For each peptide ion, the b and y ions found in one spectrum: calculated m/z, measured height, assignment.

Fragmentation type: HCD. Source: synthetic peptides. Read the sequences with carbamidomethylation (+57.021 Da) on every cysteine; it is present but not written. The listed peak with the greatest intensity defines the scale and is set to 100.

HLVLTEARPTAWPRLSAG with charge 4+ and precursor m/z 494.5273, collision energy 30
pic 147.076 / 8 [y2];
pic 251.150 / 44 [b2];
pic 252.150 / 7 [y5 2+];
pic 300.677 / 9 [y6 2+];
pic 350.219 / 18 [b3];
pic 429.235 / 5 [y8 2+];
pic 460.769 / 4 [b8 2+];
pic 463.303 / 10 [b4];
pic 503.294 / 5 [y5];
pic 543.639 / 4 [b14 3+];
pic 559.819 / 15 [b10 2+];
pic 581.334 / 12 [b15 3+];
pic 595.338 / 49 [b11 2+];
pic 600.346 / 100 [y6];
pic 610.344 / 12 [b16 3+];
pic 634.023 / 8 [b17 3+];
pic 641.854 / 4 [y12 2+];
pic 706.376 / 12 [y13 2+];
pic 786.426 / 5 [y7]

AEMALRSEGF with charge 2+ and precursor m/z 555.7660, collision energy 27
pic 166.086 / 100 [y1];
pic 201.087 / 43 [b2];
pic 223.108 / 16 [y2];
pic 332.127 / 9 [b3];
pic 390.206 / 2 [y7 2+];
pic 403.165 / 6 [b4];
pic 439.182 / 2 [y4];
pic 455.726 / 14 [y8 2+];
pic 595.283 / 16 [y5];
pic 672.350 / 6 [b6];
pic 708.367 / 34 [y6];
pic 759.382 / 4 [b7];
pic 779.405 / 51 [y7];
pic 888.424 / 13 [b8];
pic 910.445 / 76 [y8]

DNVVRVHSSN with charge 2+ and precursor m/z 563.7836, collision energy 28
pic 133.061 / 27 [y1];
pic 220.093 / 15 [y2];
pic 230.077 / 76 [b2];
pic 307.125 / 25 [y3];
pic 329.146 / 38 [b3];
pic 410.725 / 65 [b7 2+];
pic 428.214 / 6 [b4];
pic 444.184 / 19 [y4];
pic 449.249 / 12 [y8 2+];
pic 454.241 / 100 [b8 2+];
pic 497.757 / 79 [b9 2+];
pic 506.270 / 35 [y9 2+];
pic 543.252 / 8 [y5];
pic 584.315 / 20 [b5];
pic 683.383 / 32 [b6];
pic 699.353 / 19 [y6];
pic 798.422 / 40 [y7];
pic 820.442 / 84 [b7];
pic 897.490 / 13 [y8];
pic 907.474 / 13 [b8]

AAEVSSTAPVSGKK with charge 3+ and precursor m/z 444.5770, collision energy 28
pic 143.081 / 57 [b2];
pic 147.113 / 17 [y1];
pic 272.124 / 29 [b3];
pic 308.195 / 54 [y6 2+];
pic 343.713 / 9 [y7 2+];
pic 371.193 / 11 [b4];
pic 419.261 / 19 [y4];
pic 437.753 / 13 [y9 2+];
pic 458.225 / 8 [b5];
pic 481.269 / 75 [y10 2+];
pic 530.803 / 25 [y11 2+];
pic 595.325 / 60 [y12 2+];
pic 615.382 / 100 [y6];
pic 630.843 / 19 [y13 2+];
pic 686.420 / 22 [y7];
pic 787.467 / 19 [y8];
pic 874.499 / 22 [y9];
pic 961.531 / 32 [y10]

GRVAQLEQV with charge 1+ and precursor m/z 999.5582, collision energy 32
pic 214.130 / 20 [b2];
pic 246.145 / 9 [y2];
pic 375.187 / 5 [y3];
pic 384.235 / 22 [b4];
pic 512.294 / 13 [b5];
pic 616.330 / 8 [y5];
pic 625.378 / 10 [b6];
pic 754.421 / 100 [b7];
pic 882.479 / 34 [b8]

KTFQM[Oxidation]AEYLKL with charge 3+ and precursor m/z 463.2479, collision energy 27
pic 132.102 / 66 [y1];
pic 230.150 / 9 [b2];
pic 253.142 / 45 [b4 2+];
pic 260.197 / 100 [y2];
pic 268.676 / 7 [y4 2+];
pic 326.660 / 100 [b5 2+];
pic 333.197 / 5 [y5 2+];
pic 362.178 / 5 [b6 2+];
pic 373.281 / 34 [y3];
pic 377.218 / 11 [b3];
pic 426.700 / 3 [b7 2+];
pic 505.277 / 98 [b4];
pic 536.344 / 95 [y4];
pic 579.797 / 3 [y9 2+];
pic 652.312 / 47 [b5];
pic 665.387 / 69 [y5];
pic 723.349 / 38 [b6];
pic 736.424 / 60 [y6];
pic 852.392 / 21 [b7];
pic 883.459 / 9 [y7];
pic 1015.455 / 11 [b8];
pic 1128.539 / 5 [b9]

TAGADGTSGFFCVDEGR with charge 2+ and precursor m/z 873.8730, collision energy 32
pic 173.092 / 31 [b2];
pic 175.119 / 24 [y1];
pic 230.114 / 52 [b3];
pic 232.140 / 24 [y2];
pic 361.183 / 45 [y3];
pic 416.178 / 17 [b5];
pic 476.210 / 25 [y4];
pic 575.278 / 22 [y5];
pic 637.777 / 11 [y11 2+];
pic 735.309 / 40 [y6];
pic 882.377 / 55 [y7];
pic 1029.446 / 22 [y8];
pic 1086.467 / 74 [y9];
pic 1173.499 / 100 [y10];
pic 1274.547 / 28 [y11];
pic 1331.568 / 87 [y12];
pic 1446.595 / 40 [y13];
pic 1574.654 / 15 [y15]

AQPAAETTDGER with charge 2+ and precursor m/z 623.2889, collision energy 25
pic 175.119 / 1 [y1];
pic 200.103 / 22 [b2];
pic 297.156 / 1 [b3];
pic 304.162 / 1 [y2];
pic 361.183 / 1 [y3];
pic 368.193 / 1 [b4];
pic 439.230 / 1 [b5];
pic 439.696 / 1 [y8 2+];
pic 476.210 / 1 [y4];
pic 523.741 / 100 [y10 2+];
pic 568.273 / 1 [b6];
pic 577.258 / 1 [y5];
pic 587.770 / 1 [y11 2+];
pic 669.320 / 1 [b7];
pic 678.305 / 3 [y6];
pic 807.348 / 3 [y7];
pic 878.385 / 5 [y8];
pic 885.395 / 1 [b9];
pic 949.422 / 2 [y9];
pic 1046.475 / 38 [y10]

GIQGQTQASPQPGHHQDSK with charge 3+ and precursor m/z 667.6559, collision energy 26
pic 147.113 / 1 [y1];
pic 171.113 / 16 [b2];
pic 234.145 / 11 [y2];
pic 299.171 / 19 [b3];
pic 349.172 / 2 [y3];
pic 356.193 / 5 [b4];
pic 453.215 / 11 [y8 2+];
pic 477.230 / 2 [y4];
pic 484.251 / 5 [b5];
pic 517.244 / 1 [y9 2+];
pic 565.771 / 15 [y10 2+];
pic 585.299 / 3 [b6];
pic 609.286 / 17 [y11 2+];
pic 614.289 / 3 [y5];
pic 644.805 / 19 [y12 2+];
pic 708.834 / 13 [y13 2+];
pic 713.358 / 2 [b7];
pic 751.348 / 1 [y6];
pic 759.358 / 44 [y14 2+];
pic 784.395 / 3 [b8];
pic 808.370 / 1 [y7];
pic 823.388 / 12 [y15 2+];
pic 851.898 / 100 [y16 2+];
pic 871.427 / 2 [b9];
pic 884.411 / 7 [b17 2+];
pic 905.422 / 12 [y8];
pic 915.927 / 35 [y17 2+];
pic 1096.538 / 2 [b11];
pic 1130.534 / 5 [y10];
pic 1217.566 / 2 [y11];
pic 1288.603 / 1 [y12]

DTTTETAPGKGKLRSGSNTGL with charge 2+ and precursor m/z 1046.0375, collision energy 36
pic 189.123 / 1 [y2];
pic 217.082 / 18 [b2];
pic 290.171 / 2 [y3];
pic 318.130 / 7 [b3];
pic 419.177 / 10 [b4];
pic 548.220 / 9 [b5];
pic 609.352 / 4 [y12 2+];
pic 635.299 / 2 [y7];
pic 637.862 / 4 [y13 2+];
pic 649.268 / 13 [b6];
pic 686.389 / 82 [y14 2+];
pic 720.305 / 5 [b7];
pic 721.907 / 24 [y15 2+];
pic 728.891 / 2 [b14 2+];
pic 772.431 / 18 [y16 2+];
pic 791.401 / 17 [y8];
pic 800.918 / 1 [b16 2+];
pic 836.952 / 10 [y17 2+];
pic 844.434 / 3 [b17 2+];
pic 887.476 / 14 [y18 2+];
pic 901.456 / 7 [b18 2+];
pic 904.485 / 15 [y9];
pic 938.000 / 15 [y19 2+];
pic 951.979 / 2 [b19 2+];
pic 980.490 / 5 [b20 2+];
pic 988.524 / 10 [y20 2+];
pic 1032.580 / 8 [y10];
pic 1089.601 / 49 [y11];
pic 1217.696 / 7 [y12];
pic 1274.718 / 13 [y13];
pic 1371.770 / 100 [y14];
pic 1442.807 / 12 [y15];
pic 1543.855 / 4 [y16]